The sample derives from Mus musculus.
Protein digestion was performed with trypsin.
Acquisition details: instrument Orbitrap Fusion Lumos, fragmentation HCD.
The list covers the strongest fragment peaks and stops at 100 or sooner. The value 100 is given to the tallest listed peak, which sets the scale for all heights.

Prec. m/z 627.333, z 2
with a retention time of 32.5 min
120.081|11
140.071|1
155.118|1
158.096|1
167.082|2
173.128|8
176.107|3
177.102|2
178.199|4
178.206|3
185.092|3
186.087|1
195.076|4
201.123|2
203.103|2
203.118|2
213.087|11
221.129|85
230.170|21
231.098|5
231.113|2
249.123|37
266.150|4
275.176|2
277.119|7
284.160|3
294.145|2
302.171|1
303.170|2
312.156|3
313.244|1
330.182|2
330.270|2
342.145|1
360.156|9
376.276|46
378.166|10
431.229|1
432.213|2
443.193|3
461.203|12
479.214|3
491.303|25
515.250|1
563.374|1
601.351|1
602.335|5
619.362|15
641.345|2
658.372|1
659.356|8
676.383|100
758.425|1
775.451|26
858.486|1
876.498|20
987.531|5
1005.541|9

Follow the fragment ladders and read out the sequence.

The neutral mass is 1252.651 Da for the 2+ precursor at m/z 627.333.

Series: y; read from: C-terminus; start: water plus a proton (19.018):
y1 376.276: +357.258 = K(+229.16)
y2 491.303: +115.027 = D
y3 619.362: +128.059 = Q
y4 676.383: +57.021 = G
y5 775.451: +99.068 = V
y6 876.498: +101.047 = T
y7 1005.541: +129.043 = E
From the final y ion to the full peptide (MH+): 248.12 = a gap, perhaps F + T

b series from the N-terminal end, starting value H+ (1.007):
b2 249.123: +248.116 = a gap, perhaps F + T
b3 378.166: +129.043 = E
b4 479.214: +101.048 = T

Together the steps give <248.116>ETVGQDK[+229.1629], with each open stretch written as its mass.

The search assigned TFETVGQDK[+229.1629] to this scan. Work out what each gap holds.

248.116 = TF (calculated 248.116)
The peptide's calculated mass is 1252.650 Da.

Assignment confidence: confident
Labelled peaks:
120.081: imm F
173.128: int. TV-CO
186.087: int. GQ
201.123: int. TV
203.103: int. ET-CO
213.087: int. ET-H2O
221.129: a2
230.170: cleaved tag
231.098: int. ET
231.113: b2-H2O
249.123: b2
277.119: int. FE
330.182: y4-NH3++
360.156: b3-H2O
376.276: y1
378.166: b3
461.203: b4-H2O
479.214: b4
491.303: y2
601.351: y3-H2O
602.335: y3-NH3
619.362: y3
658.372: y4-H2O
659.356: y4-NH3
676.383: y4
758.425: y5-NH3
775.451: y5
858.486: y6-H2O
876.498: y6
987.531: y7-H2O
1005.541: y7